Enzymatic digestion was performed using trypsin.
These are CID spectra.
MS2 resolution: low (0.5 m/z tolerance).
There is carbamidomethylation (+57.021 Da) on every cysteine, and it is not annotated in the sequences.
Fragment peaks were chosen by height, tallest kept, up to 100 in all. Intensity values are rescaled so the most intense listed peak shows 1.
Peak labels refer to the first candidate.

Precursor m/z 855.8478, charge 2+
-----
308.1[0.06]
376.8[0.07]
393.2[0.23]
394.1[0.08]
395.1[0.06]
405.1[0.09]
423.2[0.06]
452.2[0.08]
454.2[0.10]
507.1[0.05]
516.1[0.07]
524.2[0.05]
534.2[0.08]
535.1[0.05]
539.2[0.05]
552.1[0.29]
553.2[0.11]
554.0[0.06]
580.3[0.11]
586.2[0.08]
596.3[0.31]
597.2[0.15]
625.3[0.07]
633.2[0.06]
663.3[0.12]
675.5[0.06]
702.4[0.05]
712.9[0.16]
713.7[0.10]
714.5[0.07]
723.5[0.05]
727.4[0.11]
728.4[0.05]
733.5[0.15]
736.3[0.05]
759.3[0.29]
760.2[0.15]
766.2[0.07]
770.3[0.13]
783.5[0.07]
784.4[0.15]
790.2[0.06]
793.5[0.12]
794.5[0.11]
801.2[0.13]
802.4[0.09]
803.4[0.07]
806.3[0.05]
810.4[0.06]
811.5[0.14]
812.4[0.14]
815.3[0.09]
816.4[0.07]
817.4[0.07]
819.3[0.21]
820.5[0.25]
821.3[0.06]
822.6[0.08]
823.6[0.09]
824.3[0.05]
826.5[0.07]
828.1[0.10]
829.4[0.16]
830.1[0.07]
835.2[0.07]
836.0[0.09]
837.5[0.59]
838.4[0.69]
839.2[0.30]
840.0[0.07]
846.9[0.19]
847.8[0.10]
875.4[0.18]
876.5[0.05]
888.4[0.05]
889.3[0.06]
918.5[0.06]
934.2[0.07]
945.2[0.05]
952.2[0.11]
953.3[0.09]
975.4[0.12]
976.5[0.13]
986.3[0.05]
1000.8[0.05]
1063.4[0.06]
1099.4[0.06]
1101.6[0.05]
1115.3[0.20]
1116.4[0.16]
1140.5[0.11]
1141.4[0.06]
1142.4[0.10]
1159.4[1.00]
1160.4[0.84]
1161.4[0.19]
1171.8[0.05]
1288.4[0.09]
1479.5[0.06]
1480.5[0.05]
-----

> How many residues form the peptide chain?
16 residues long.

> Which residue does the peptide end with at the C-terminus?
R = arginine.

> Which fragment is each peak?
* 308.1 = b3
* 405.1 = b4-H2O
* 423.2 = b4
* 452.2 = y4
* 524.2 = a5
* 534.2 = b5-H2O
* 539.2 = y5
* 552.1 = b5
* 553.2 = b5 isotope
* 580.3 = y11++
* 596.3 = y6
* 597.2 = y6 isotope
* 736.3 = b7
* 759.3 = y7
* 760.2 = y7 isotope
* 812.4 = y15++
* 846.9 = precursor-H2O++
* 888.4 = y8
* 952.2 = b9
* 975.4 = y9
* 1115.3 = b10
* 1116.4 = b10 isotope
* 1142.4 = y11-NH3
* 1159.4 = y11
* 1160.4 = y11 isotope
* 1288.4 = y12
* 1479.5 = b14
* 1480.5 = b14 isotope

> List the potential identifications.
SGYDEPSSEYGSGYGR
Estimated confidence: very high
Competing matches: none in contention

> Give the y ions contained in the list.
y4, y5, y6, y7, y8, y9, y11, y12 and y15.

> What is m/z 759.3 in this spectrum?
The annotation at m/z 759.3 is y7, which stands for the last 7 residues (YGSGYGR), charge 1+.